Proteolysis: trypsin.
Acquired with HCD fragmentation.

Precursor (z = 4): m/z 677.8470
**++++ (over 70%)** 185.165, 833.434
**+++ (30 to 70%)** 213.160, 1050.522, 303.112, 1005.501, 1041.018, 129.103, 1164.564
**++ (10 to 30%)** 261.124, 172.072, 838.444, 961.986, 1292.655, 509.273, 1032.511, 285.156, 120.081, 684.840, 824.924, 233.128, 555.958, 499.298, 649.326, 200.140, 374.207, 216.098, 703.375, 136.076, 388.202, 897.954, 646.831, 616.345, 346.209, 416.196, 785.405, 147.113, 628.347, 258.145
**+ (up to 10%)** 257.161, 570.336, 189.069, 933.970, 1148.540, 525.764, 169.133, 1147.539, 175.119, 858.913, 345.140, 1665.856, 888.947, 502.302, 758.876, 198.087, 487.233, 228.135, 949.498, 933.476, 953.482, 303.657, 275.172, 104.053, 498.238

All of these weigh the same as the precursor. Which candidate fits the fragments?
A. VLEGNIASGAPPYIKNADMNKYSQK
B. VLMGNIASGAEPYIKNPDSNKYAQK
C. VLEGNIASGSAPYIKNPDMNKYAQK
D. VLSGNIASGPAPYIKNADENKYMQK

Answer B: VLMGNIASGAEPYIKNPDSNKYAQK. The b and y ion matches total 3 for A, 21 for B, 5 for C and 6 for D.

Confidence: 99%
Annotation: 104.053 (imm. M), 129.103 (y1-H2O), 136.076 (imm. Y), 147.113 (y1), 172.072 (internal GN), 185.165 (a2), 189.069 (internal MG), 198.087 (internal ASG-H2O), 200.140 (internal NI-CO), 213.160 (b2), 216.098 (internal ASG), 228.135 (internal NI), 233.128 (internal PY-CO), 257.161 (y2-H2O), 258.145 (y2-NH3), 261.124 (internal PY), 275.172 (y2), 285.156 (internal GNI), 303.112 (internal MGN), 345.140 (internal SGAE), 346.209 (y3), 374.207 (internal PYI), 416.196 (internal LMGN), 498.238 (b5-NH3), 502.302 (internal PYIK), 509.273 (y4), 525.764 (y9^2+), 555.958 (y14^3+), 616.345 (internal PYIKN), 628.347 (b6), 646.831 (y11^2+), 703.375 (y12^2+), 824.924 (y14-NH3^2+), 833.434 (y14^2+), 838.444 (y7), 888.947 (y15-H2O^2+), 897.954 (y15^2+), 933.476 (y16^2+), 933.970 (y16^2+ M+1), 961.986 (y17^2+), 1005.501 (y18^2+), 1032.511 (y9-H2O), 1041.018 (y19^2+), 1050.522 (y9), 1147.539 (y10-NH3), 1148.540 (y10-NH3 M+1), 1164.564 (y10), 1292.655 (y11), 1665.856 (y14)